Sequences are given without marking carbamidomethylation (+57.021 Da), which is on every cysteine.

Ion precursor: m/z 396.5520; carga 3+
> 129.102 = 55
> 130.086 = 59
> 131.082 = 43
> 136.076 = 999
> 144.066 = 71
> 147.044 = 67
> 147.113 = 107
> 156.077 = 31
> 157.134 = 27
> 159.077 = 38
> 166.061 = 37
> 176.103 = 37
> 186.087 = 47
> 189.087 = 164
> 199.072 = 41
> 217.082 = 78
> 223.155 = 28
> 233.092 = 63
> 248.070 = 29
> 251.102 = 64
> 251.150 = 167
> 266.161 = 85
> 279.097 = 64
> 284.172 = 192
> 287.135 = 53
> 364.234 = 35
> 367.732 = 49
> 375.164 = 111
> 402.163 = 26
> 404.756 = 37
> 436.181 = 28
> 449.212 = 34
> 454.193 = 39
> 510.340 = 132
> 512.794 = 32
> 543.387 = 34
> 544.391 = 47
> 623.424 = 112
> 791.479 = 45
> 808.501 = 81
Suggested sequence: YDTGQLILHK (0.99)
Mods: none
Monoisotopic mass: 1186.6346 Da
Precursor error: -0.4 ppm
Protein: Polymerase delta-interacting protein 2 isoform X1 (LOC113503042, A0A7E5WJX5)
Location: 46-55
Observed mass: 1186.634 Da
Labelled peaks: 147.113 y1, 284.172 y2, 510.340 y4, 623.424 y5, 808.501 y7, 404.756 y7 2+, 512.794 y9 2+, 279.097 b2, 129.102 y1-H2O, 130.086 y1-NH3, 266.161 y2-H2O, 367.732 y6-NH3 2+, 791.479 y7-NH3, 251.102 a2, 131.082 internal-TG-CO, 159.077 internal-TG, 186.087 internal-GQ, 189.087 internal-DT-CO, 199.072 internal-DT-H2O, 217.082 internal-DT, 223.155 internal-LH-CO, 251.150 internal-LH, 287.135 internal-TGQ, 364.234 internal-ILH, 402.163 internal-DTGQ, 136.076 imm. Y

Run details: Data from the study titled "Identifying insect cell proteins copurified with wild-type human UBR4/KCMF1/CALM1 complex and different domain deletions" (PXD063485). The analysed material came from Trichoplusia ni. Experimental condition: strain: High Five cells; material: purified recombinant human UBR4/KCMF1/CALM1 complex with copurified insect proteins; extract: HisTrap affinity and size-exclusion purification. The digesting enzyme was trypsin. MS2 spectra: HCD, acquired on Orbitrap Exploris 480.